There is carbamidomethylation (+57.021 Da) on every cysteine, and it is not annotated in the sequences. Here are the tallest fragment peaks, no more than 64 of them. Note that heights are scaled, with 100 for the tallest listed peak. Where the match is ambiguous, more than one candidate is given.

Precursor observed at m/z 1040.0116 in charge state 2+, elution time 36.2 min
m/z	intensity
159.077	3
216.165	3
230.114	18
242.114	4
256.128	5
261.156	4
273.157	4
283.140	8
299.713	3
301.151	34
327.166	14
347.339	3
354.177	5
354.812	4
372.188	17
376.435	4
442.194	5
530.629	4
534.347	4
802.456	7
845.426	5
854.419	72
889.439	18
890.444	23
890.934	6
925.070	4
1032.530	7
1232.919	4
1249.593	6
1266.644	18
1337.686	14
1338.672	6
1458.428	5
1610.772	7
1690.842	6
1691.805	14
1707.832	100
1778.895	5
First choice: SAAAAPGSEASFTESRGLQNK
How sure: 0.99
Elemental formula: C86H139N27O33; Error: +2.8 ppm; Explained intensity: 68%; Bond coverage: 9 of 20; Source protein: Zinc finger protein 608 (ZNF608, Q9ULD9); Organism: Homo sapiens; Measured neutral mass: 2078.009 Da
Fragment ions:
* 159.077 = b2
* 230.114 = b3
* 242.114 = int. PGS
* 261.156 = y2
* 273.157 = a4
* 283.140 = b4-H2O
* 301.151 = b4
* 354.177 = b5-H2O
* 372.188 = b5
* 442.194 = int. PGSEA
* 802.456 = y7
* 854.419 = y16++
* 1266.644 = y11
* 1337.686 = y12
* 1610.772 = y15
* 1707.832 = y16

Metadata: Sampled organism(s): Homo sapiens. Experimental condition: strain: U2OS; treatment: hydroxyurea; time: 24 h; extract: His10-SUMO-2 conjugate purification (denaturing). For digestion, trypsin was used. Fragmented by HCD.